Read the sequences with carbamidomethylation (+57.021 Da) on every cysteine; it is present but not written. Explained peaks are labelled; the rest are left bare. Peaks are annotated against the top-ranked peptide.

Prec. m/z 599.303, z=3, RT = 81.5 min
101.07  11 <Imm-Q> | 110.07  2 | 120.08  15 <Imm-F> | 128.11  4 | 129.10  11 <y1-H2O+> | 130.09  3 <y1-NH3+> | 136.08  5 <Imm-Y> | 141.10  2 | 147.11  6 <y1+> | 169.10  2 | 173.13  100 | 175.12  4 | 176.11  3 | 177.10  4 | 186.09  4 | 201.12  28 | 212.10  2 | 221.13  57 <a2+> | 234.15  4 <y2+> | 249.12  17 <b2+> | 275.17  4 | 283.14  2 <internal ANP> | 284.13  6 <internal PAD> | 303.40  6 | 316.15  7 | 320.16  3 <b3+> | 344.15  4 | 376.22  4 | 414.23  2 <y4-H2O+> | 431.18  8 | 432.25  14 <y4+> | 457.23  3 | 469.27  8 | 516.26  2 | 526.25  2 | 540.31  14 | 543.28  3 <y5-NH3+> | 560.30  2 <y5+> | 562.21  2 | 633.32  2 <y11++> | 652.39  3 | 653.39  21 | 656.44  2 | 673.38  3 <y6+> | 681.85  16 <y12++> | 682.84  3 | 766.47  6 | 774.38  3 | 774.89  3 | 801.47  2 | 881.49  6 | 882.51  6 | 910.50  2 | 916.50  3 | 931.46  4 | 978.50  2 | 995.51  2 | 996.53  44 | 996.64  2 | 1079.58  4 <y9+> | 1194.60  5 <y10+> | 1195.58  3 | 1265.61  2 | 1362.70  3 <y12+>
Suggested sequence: TFANPADYDKIQPTSK
Confidence: high
Not ruled out: nothing close
Bonds covered: 11 of 15; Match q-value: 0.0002; Source protein: Aconitate hydratase, mitochondrial (mAcon1, Q9VIE8); Position in protein: 716-731; Protein's organism: Drosophila melanogaster

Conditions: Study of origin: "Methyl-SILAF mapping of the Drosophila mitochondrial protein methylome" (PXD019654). The specimen is from Drosophila melanogaster. Protease for the digest: trypsin. Precursor fragmentation: HCD.